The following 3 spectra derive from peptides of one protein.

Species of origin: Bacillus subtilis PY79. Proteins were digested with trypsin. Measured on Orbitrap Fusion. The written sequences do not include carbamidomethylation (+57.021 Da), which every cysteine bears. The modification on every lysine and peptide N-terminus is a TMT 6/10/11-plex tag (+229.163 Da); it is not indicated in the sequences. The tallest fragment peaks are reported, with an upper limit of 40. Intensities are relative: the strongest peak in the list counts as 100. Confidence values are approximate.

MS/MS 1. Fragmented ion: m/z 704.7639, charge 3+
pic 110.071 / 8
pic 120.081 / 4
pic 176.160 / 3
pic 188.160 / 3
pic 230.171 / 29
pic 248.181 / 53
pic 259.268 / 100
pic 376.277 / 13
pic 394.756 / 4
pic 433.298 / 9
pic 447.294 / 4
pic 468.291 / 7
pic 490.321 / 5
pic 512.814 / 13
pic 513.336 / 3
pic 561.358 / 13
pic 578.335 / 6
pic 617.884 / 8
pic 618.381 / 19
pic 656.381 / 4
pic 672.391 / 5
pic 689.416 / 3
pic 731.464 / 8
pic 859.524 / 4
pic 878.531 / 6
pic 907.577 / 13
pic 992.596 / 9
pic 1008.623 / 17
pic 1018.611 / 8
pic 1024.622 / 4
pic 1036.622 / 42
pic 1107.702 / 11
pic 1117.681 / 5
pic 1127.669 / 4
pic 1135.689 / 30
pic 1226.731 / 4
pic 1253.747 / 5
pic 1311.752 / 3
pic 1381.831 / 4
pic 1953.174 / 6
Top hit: KSNFTVVFLGANK
Assignment confidence: confident, 99%
Assigned peaks: 120.08 -> immonium F, 230.17 -> whole tag, 376.28 -> y1+, 394.76 -> b3++, 468.29 -> b4++, 490.32 -> y2+, 561.36 -> y3+, 617.88 -> b7++, 618.38 -> y4+, 731.46 -> y5+, 878.53 -> y6+, 1008.62 -> a5+, 1018.61 -> b5-H2O+, 1036.62 -> b5+, 1107.70 -> a6+, 1117.68 -> b6-H2O+, 1135.69 -> b6+, 1381.83 -> b8+

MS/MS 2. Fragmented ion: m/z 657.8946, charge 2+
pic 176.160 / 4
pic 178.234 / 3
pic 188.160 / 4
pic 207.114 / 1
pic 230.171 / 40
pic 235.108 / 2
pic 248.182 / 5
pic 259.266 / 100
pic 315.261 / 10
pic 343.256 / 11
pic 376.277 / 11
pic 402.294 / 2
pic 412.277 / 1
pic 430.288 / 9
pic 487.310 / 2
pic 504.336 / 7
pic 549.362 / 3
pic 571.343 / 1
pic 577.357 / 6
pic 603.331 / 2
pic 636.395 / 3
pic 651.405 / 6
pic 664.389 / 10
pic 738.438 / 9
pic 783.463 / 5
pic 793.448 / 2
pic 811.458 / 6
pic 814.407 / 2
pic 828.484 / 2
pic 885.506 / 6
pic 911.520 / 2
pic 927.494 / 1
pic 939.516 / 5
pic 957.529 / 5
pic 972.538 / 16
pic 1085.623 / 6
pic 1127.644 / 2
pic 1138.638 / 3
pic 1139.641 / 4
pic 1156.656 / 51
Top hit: LSFSFQK
Assignment confidence: confident, 99%
Assigned peaks: 230.17 -> whole tag, 315.26 -> a1+, 343.26 -> b1+, 376.28 -> y1+, 402.29 -> a2+, 412.28 -> b2-H2O+, 430.29 -> b2+, 487.31 -> y2-NH3+, 504.34 -> y2+, 549.36 -> a3+, 577.36 -> b3+, 636.40 -> a4+, 651.41 -> y3+, 664.39 -> b4+, 738.44 -> y4+, 783.46 -> a5+, 793.45 -> b5-H2O+, 811.46 -> b5+, 885.51 -> y5+, 911.52 -> a6+, 939.52 -> b6+, 972.54 -> y6+

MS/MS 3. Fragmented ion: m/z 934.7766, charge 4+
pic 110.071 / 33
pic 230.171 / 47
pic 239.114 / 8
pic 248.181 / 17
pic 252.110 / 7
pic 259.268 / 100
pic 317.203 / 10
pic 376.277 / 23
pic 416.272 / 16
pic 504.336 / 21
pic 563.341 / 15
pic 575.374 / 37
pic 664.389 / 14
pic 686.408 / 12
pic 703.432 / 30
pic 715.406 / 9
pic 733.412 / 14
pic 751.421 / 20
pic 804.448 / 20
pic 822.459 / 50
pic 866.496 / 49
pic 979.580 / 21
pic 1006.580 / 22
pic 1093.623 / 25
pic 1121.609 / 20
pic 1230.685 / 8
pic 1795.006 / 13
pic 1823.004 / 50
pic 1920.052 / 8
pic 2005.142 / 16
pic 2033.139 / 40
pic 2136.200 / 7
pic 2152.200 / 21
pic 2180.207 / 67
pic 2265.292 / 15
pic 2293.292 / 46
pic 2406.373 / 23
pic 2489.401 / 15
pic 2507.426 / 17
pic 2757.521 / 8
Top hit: SVFTSALANETNKPIFLITHNLYQAQK
Assignment confidence: probable, 90%
Assigned peaks: 110.07 -> immonium H, 230.17 -> whole tag, 239.11 -> int(TH), 252.11 -> int(HN), 317.20 -> b1+, 376.28 -> y1+, 416.27 -> b2+, 504.34 -> y2+, 563.34 -> b3+, 575.37 -> y3+, 664.39 -> b4+, 686.41 -> y4-NH3+, 703.43 -> y4+, 733.41 -> b5-H2O+, 751.42 -> b5+, 804.45 -> b6-H2O+, 822.46 -> b6+, 866.50 -> y5+, 979.58 -> y6+, 1006.58 -> b8+, 1093.62 -> y7+, 1230.69 -> y8+, 2489.40 -> b19-NH3+, 2757.52 -> b21+

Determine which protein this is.
Transcription-repair-coupling factor (mfd, P37474).

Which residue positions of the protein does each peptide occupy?
SVFTSALANETNKPIFLITHNLYQAQK (39-65), LSFSFQK (345-351), KSNFTVVFLGANK (405-417).

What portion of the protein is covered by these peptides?
In residues: 47 of 1177, or 4%.